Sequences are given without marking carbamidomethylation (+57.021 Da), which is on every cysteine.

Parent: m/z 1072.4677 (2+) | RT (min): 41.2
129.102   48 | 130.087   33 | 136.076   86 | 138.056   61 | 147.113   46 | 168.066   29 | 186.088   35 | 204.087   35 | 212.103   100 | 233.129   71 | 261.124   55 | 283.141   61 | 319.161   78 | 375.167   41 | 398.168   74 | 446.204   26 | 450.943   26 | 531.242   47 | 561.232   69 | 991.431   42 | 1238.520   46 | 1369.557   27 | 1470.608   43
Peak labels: {"147.113": "y1", "319.161": "y3", "531.242": "y5", "1238.520": "y10", "1369.557": "y11", "1470.608": "y12", "261.124": "b2", "375.167": "b3", "446.204": "b4", "561.232": "b5", "129.102": "y1-H2O", "130.087": "y1-NH3", "233.129": "a2", "186.088": "int NA", "212.103": "int PN", "283.141": "int PNA", "398.168": "int PNAD", "136.076": "imm Y"}
Putative peptide: YPNADLTMNYCRNPDGDK [99%]
Modifications: only the fixed ones
Chemical formula: C89H134N26O32S2
Monoisotopic mass: 2142.9099 Da
Precursor error: +5.1 ppm
Share of listed intensity explained: 84%
Bond coverage: 10 of 17
Protein match: Plasminogen (PLG, A0A9L0SQ87)
Precursor neutral mass: 2142.921 Da
Residues whose order the peaks leave open: Y1-P2, N9-N13, P14-D15, G16-D17

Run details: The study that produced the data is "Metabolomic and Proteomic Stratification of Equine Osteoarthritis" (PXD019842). The sample was prepared from Equus caballus. The sample: material: synovial fluid; extract: ProteoMiner depleted. Proteolytic enzyme: trypsin. Spectrometer: Q Exactive.